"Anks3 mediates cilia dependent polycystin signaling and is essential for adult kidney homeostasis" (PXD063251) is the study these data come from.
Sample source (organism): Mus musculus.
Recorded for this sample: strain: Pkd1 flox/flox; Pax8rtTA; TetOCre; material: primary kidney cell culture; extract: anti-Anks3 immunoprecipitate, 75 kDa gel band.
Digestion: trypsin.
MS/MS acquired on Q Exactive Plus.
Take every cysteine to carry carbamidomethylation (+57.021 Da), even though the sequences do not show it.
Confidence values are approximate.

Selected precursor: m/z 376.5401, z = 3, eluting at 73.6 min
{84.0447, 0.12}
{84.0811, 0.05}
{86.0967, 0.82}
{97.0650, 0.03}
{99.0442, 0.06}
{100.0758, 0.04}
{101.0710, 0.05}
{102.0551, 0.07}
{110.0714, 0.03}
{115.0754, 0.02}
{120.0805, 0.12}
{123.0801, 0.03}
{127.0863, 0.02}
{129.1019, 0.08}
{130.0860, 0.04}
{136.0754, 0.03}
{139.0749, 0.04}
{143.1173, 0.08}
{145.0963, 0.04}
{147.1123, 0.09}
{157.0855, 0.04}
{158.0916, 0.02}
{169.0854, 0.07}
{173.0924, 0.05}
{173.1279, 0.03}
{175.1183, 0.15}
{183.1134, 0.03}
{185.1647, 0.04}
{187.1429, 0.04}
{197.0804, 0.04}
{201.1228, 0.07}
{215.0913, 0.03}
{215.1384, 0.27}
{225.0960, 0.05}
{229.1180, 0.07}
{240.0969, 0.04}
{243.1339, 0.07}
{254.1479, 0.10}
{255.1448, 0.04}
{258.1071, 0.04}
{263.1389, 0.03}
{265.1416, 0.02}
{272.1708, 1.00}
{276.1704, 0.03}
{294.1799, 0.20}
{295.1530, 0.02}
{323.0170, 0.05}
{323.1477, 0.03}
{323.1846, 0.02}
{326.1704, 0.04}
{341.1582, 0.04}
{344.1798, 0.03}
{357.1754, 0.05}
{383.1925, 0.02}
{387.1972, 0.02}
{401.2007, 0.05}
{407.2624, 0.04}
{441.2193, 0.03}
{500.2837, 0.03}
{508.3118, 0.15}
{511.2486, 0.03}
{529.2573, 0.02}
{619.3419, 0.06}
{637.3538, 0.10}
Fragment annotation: 175.12 [y1]; 272.17 [y2]; 387.20 [y3]; 500.28 [y4]; 173.09 [b2]; 401.20 [b4]; 529.26 [b5]; 158.09 [y1-NH3]; 255.14 [y2-NH3]; 254.15 [b3-H2O]; 383.19 [b4-H2O]; 511.25 [b5-H2O]; 145.10 [a2]; 173.13 [int. TV-CO]; 183.11 [int. TV-H2O]; 201.12 [int. TV]; 229.12 [int. VE]; 240.10 [int. EQ-H2O]; 258.11 [int. EQ]; 326.17 [int. LDP]; 357.18 [int. VEQ]; 84.04 [imm(E-H2O)]; 86.10 [imm(L/I)]; 101.07 [imm(Q)]; 102.06 [imm(E)]
Candidate: ATVEQVLDPR - 99%
Mods: none; Molecular formula: C48H82N14O17; Calculated monoisotopic mass: 1126.5982 Da; Mass error: +0.2 ppm; Share of listed intensity explained: 57%; Protein: Serine/threonine-protein kinase RIO1 (Riok1, Q922Q2); Position in protein: 155-164; Residues the ladder does not order: A1-T2, V3-E4